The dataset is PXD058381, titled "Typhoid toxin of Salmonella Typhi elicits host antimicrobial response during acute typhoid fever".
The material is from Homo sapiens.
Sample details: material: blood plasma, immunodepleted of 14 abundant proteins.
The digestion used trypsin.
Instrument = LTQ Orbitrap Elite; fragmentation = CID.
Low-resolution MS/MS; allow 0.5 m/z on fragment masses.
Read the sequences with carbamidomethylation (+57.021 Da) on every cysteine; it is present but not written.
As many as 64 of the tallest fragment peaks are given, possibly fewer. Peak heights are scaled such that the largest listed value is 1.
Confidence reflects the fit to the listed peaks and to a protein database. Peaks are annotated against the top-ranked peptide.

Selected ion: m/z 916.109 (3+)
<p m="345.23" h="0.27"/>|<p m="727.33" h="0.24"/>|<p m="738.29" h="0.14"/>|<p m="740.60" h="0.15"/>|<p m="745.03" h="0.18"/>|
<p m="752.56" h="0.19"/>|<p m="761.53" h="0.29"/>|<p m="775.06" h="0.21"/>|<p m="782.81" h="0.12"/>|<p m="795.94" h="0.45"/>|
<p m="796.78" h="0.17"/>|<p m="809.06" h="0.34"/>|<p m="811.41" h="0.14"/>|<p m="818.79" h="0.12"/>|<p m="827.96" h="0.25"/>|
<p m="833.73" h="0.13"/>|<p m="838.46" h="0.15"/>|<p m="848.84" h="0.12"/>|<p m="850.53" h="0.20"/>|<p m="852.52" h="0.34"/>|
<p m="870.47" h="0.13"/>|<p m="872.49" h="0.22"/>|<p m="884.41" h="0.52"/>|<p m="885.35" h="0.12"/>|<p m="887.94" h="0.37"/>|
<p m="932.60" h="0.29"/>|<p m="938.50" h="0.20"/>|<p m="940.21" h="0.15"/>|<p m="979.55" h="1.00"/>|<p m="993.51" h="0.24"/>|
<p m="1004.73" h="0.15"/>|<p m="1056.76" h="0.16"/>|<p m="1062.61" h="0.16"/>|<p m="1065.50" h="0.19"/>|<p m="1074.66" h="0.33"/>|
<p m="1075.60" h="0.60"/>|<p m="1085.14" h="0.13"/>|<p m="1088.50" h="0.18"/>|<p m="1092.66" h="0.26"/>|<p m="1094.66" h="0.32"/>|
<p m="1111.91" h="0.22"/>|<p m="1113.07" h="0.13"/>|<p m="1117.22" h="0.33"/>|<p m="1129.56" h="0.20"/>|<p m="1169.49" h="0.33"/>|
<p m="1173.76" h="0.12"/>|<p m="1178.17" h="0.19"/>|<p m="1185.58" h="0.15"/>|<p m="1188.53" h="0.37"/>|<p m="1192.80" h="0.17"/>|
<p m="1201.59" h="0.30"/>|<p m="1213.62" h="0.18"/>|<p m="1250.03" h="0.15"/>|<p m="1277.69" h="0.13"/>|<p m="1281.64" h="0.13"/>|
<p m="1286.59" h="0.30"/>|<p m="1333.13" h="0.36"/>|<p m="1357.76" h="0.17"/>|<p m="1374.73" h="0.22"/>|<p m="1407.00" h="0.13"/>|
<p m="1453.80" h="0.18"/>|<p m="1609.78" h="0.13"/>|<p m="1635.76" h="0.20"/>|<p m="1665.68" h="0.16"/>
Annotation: y3 (345.23), y7 (761.53), y9 (979.55), y10 (1092.66), y12 (1357.76), y16^2+ (940.21), y18^2+ (1088.50), y19^2+ (1117.22), y20^2+ (1173.76), y22^2+ (1281.64), b10 (1129.56), b14^2+ (827.96), b15^2+ (884.41), b17^2+ (993.51), b19^2+ (1094.66), b21^2+ (1201.59), b23^2+ (1286.59), y10-H2O (1074.66), y10-NH3 (1075.60), b8-H2O (850.53), b21-H2O^2+ (1192.80), b23-H2O^2+ (1277.69)
Potential peptides:
#1 ALSEIGCHM(+15.99)NIFQHLAFSDVDVAR	very high, 99%
Modified residues: oxidation on M9; Calculated mass: 2745.3003 Da; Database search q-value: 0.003; Protein: Plasma kallikrein (KLKB1, P03952); Precursor neutral mass: 2745.305 Da; Specificity: one end was not made by the enzyme; Residues whose order the peaks leave open: A1-L2, S3-E4, C7-H8, M9-N10, I11-F12, Q13-H14, A16-F17, S18-D19, V20-D21, V22-A23